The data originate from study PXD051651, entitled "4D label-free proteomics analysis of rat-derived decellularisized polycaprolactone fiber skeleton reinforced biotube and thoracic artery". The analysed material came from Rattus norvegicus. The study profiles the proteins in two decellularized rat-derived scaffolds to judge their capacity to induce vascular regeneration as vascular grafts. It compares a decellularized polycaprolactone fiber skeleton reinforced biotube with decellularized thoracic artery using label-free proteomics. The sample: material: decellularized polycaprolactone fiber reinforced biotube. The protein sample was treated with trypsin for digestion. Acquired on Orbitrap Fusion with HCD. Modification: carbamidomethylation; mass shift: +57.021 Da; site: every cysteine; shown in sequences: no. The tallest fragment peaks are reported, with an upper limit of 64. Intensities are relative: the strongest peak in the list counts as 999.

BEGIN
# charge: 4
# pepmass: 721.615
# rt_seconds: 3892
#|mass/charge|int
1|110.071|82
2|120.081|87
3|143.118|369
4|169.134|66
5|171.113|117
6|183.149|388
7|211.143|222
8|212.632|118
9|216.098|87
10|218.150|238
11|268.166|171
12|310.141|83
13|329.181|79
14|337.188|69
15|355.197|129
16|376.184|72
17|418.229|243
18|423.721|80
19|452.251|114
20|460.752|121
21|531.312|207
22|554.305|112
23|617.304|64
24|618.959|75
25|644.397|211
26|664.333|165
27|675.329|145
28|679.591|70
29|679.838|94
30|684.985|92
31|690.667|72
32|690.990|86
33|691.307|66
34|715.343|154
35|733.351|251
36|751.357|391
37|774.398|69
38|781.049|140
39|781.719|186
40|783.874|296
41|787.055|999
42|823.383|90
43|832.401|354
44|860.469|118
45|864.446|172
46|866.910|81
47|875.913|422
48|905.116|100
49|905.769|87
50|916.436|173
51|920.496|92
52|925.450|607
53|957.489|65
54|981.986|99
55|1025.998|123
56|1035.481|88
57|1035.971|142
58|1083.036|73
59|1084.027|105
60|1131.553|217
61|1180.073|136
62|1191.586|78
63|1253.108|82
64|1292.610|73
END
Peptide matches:
1) GLPLGSPPDSIVSPHHTSEDSELIAEAK: confident, 99%
PTMs: none
Share of listed intensity explained: 67%
Backbone bonds with an ion: 18 of 27
Protein's organism: Rattus norvegicus
Measured neutral mass: 2882.431 Da
Order not fixed by the main ion series: G1-L2, L4-S6, D9-S10, S18-D20, S21-E22, A25-E26, A27-K28
Marked peaks:
787.055  y22(3+)
925.450  y17(2+)
875.913  y16(2+)
183.149  internal LP-CO
143.118  a2
832.401  y15(2+)
783.874  y14(2+)
418.229  y4
218.150  y2
211.143  internal LP
1131.553  y21(2+)
644.397  y6
531.312  y5
916.436  y17-H2O(2+)
268.166  b3
715.343  y13(2+)
675.329  b20(3+)
1180.073  y22(2+)
355.197  internal PLGS
860.469  y8
171.113  b2
452.251  internal PLGSP
905.116  y26(3+)
981.986  y18(2+)
823.383  y15-H2O(2+)
310.141  internal PPD
110.071  imm. H
866.910  y16-H2O(2+)
329.181  y3-H2O
1191.586  y11
1292.610  y12
1083.036  y20(2+)
957.489  y9-H2O
617.304  y17(3+)